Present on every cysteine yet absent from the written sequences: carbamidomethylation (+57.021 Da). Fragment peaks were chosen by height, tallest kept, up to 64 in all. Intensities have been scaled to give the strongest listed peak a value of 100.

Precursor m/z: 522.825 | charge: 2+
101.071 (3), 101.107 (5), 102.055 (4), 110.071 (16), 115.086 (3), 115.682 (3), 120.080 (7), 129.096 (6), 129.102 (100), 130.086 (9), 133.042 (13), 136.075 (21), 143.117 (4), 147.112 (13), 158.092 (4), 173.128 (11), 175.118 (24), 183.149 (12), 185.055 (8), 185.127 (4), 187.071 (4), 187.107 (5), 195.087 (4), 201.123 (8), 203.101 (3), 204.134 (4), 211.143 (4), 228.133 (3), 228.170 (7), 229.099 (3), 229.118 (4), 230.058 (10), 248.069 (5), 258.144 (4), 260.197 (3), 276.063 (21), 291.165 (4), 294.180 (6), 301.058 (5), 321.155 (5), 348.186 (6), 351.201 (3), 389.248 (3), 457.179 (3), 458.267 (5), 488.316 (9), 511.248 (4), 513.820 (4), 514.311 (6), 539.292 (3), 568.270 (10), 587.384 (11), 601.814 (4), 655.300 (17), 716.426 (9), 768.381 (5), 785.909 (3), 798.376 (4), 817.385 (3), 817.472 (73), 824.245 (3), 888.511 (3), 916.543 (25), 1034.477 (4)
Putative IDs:
1. KVTEVVITR (99%)
Modifications: none
Share of listed intensity explained: 31%
Backbone bonds with an ion: 7 of 8
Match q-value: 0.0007
From protein: Band 4.1-like protein 1 (LOC116288924, A0A6P8HGD4)
Neutral mass: 1043.635 Da
Termini: one end was not made by the enzyme
Peak annotations: y1 (175.118); y3 (389.248); y4 (488.316); y5 (587.384); y6 (716.426); y7 (817.472); y8 (916.543); b2 (228.170); y1-NH3 (158.092); b2-NH3 (211.143); a1 (101.107); prec-H2O++ (513.820); prec-NH3++ (514.311); imm E (102.055)

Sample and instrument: The sample is from Actinia fragacea. Proteome survey of the sea anemone Actinia fragacea, comparing the venomous nematocyst extract with four tissues (acrorhagi, tentacles, mesenteric filaments, column) and mucus secretion. Nematocysts were isolated from pooled tentacles of specimen batches, and tissues and mucus were dissected from three specimens, to catalogue toxins, antimicrobial peptides and other bioactive proteins. Experimental condition: extract: SDT buffer protein extract, trypsin digest. The sample was digested using trypsin. The instrument in this experiment was Q Exactive HF.